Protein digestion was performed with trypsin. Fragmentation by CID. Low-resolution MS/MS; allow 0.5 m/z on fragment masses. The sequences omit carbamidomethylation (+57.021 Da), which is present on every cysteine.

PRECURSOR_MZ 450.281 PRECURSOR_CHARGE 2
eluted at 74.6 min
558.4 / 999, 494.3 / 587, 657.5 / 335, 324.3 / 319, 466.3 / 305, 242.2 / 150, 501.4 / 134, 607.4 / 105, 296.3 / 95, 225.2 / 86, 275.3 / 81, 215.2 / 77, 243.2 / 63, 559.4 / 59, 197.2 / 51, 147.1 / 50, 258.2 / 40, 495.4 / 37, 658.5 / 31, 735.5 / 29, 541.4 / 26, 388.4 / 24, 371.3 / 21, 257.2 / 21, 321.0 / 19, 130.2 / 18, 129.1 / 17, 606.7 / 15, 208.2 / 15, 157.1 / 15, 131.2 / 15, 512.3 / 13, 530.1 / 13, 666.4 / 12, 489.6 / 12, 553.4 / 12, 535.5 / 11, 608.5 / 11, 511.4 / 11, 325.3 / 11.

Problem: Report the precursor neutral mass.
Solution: Result 898.547 Da; calc: (m/z − 1.00728) × 2.

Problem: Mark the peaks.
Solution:
558.4 → y5
494.3 → b5-H2O
657.5 → y6
324.3 → b3-H2O
501.4 → y4
607.4 → b6-H2O
225.2 → b2-H2O
275.3 → y2
215.2 → a2
243.2 → b2
559.4 → y5 isotope
147.1 → y1
258.2 → y2-NH3
495.4 → b5-H2O isotope
658.5 → y6 isotope
735.5 → b7-H2O
541.4 → y5-NH3
388.4 → y3
257.2 → y2-H2O
512.3 → b5
608.5 → b6-H2O isotope

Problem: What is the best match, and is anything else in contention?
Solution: EIVGIIQK
ID confidence: 99%

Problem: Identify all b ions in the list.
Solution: b2 and b5.